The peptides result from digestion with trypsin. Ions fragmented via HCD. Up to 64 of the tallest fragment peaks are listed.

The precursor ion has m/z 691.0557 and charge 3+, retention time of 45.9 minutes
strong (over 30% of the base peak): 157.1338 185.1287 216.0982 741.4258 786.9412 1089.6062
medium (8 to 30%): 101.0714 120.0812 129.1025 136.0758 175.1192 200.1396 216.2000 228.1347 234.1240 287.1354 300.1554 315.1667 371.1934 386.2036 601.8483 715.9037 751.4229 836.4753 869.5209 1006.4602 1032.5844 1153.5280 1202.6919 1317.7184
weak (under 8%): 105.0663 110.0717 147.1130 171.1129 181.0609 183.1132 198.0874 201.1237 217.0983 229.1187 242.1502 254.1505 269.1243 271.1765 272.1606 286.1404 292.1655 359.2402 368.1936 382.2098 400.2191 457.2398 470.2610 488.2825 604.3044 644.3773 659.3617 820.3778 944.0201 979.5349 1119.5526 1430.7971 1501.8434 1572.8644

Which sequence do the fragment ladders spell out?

Precursor (3+) at m/z 691.0557: neutral mass 2070.145 Da.

y-ion ladder, read starting at the C-terminus, from H2O plus a proton (19.018):
y1 175.1192: +156.1014 = R
y3 359.2402: +184.1210 = tentatively A + L/I, order unknown
y4 488.2825: +129.0423 = E
y? 644.3773: +156.0948 = tentatively R, or G + V, order unknown
y? 741.4258: +97.0485 = P
y? 869.5209: +128.0951 = K
y? 1032.5844: +163.0635 = Y
y? 1089.6062: +57.0218 = G
y? 1202.6919: +113.0857 = L/I
y? 1317.7184: +115.0265 = D
y? 1430.7971: +113.0787 = L/I
y? 1501.8434: +71.0463 = A
y? 1572.8644: +71.0210 = A
Gap from the last y ion to MH+: 498.29 = a stretch of undetermined residues

b ions read from the N-terminal end; the starting point is a proton (1.007):
b2 185.1287: +184.1214 = tentatively A + L/I, order unknown
b3 272.1606: +87.0319 = S
b4 400.2191: +128.0585 = Q

Across the two ladders, b 400.2191 to the complement of y 1572.8644: 99.08 = V

From these steps alone: <gap 184.1214>SQVAALDLGYKP<gap 156.0948>E<gap 184.1210>R. I and L are not distinguished.

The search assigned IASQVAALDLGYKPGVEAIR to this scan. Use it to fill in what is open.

- IA: calculated 184.121, observed 184.1214
- GV: calculated 156.090, observed 156.0948
- AI: calculated 184.121, observed 184.1210
Whole peptide: calculated 2070.147 Da, measured 2070.145.

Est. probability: 0.99
Ion assignments: 101.0714 -> immonium Q, 136.0758 -> immonium Y, 157.1338 -> a_2, 171.1129 -> internal-VA, 175.1192 -> y_1, 185.1287 -> b_2, 198.0874 -> internal-SQ-H2O, 200.1396 -> internal-QV-CO, 201.1237 -> internal-LD-CO, 216.0982 -> internal-SQ, 228.1347 -> internal-QV, 229.1187 -> internal-LD, 242.1502 -> internal-VAA, 254.1505 -> b_3-H2O, 269.1243 -> internal-ASQ-H2O, 271.1765 -> y_2-NH3, 272.1606 -> b_3, 286.1404 -> internal-DLG, 287.1354 -> internal-ASQ, 292.1655 -> internal-YK, 300.1554 -> internal-ALD, 315.1667 -> internal-SQV, 359.2402 -> y_3, 371.1934 -> internal-AALD, 382.2098 -> b_4-H2O, 386.2036 -> internal-ASQV, 400.2191 -> b_4, 488.2825 -> y_4, 601.8483 -> y_11++, 644.3773 -> y_6, 659.3617 -> y_12++, 715.9037 -> y_13++, 741.4258 -> y_7, 751.4229 -> y_14++, 786.9412 -> y_15++, 836.4753 -> y_16++, 869.5209 -> y_8, 944.0201 -> y_18++, 979.5349 -> y_19++, 1032.5844 -> y_9, 1089.6062 -> y_10, 1202.6919 -> y_11, 1317.7184 -> y_12, 1430.7971 -> y_13, 1501.8434 -> y_14, 1572.8644 -> y_15